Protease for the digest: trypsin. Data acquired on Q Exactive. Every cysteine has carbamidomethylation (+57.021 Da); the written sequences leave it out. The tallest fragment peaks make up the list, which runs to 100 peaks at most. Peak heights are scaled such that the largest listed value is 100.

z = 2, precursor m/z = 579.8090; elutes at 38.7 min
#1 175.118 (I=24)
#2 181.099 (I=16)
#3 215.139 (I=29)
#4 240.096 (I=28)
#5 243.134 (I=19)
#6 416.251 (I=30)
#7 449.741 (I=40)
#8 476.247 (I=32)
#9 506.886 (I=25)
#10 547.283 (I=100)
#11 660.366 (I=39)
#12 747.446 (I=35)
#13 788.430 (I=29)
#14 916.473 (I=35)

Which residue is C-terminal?
Arginine, i.e. R.

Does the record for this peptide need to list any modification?
No, none.

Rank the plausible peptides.
LEQQIATAER
Confidence in the match: very strong, 99%

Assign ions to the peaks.
- 175.118: y1
- 215.139: a2
- 243.134: b2
- 449.741: y8-H2O 2+
- 476.247: y4
- 547.283: y5
- 660.366: y6
- 788.430: y7
- 916.473: y8